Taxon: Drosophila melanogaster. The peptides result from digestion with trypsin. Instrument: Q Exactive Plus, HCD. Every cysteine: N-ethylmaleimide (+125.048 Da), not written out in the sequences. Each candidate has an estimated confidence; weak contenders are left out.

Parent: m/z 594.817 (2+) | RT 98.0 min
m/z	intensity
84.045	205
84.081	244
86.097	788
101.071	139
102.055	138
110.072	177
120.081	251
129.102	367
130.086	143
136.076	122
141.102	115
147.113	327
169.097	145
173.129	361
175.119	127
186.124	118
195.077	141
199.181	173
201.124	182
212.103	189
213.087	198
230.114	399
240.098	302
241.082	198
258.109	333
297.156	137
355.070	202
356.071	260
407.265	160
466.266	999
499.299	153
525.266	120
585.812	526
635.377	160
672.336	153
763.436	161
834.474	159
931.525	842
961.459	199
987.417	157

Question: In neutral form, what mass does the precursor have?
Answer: Applying (m/z − 1.00728) × 2 yields 1187.619 Da.

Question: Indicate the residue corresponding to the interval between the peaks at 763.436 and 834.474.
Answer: The spacing of 71.038 matches alanine (A), whose residue mass is 71.037.

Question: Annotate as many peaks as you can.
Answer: 466.266 y8²⁺, 931.525 y8, 86.097 L/I immonium, 585.812 parent-H2O²⁺, 230.114 a2, 129.102 y1-H2O, 258.109 b2, 147.113 y1, 240.098 b2-H2O, 120.081 F immonium, 84.081 K-NH3 immonium, 84.045 E-H2O immonium, 241.082 b2-NH3, 763.436 y6, 407.265 y3, 635.377 y5, 834.474 y7, 672.336 int. PAQEVF, 169.097 int. PA, 130.086 y1-NH3, 101.071 a1, 102.055 E immonium, 297.156 int. PAQ, 525.266 int. PAQEV, 141.102 int. PA-CO

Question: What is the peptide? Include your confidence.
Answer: QEPAQEVFIK
Conf.: high
Runners-up: none

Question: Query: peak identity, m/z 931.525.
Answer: You are looking at y8 at m/z 931.525, which corresponds to the last 8 residues (PAQEVFIK), charge 1+.

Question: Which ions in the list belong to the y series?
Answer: y1, y3, y5, y6, y7 and y8.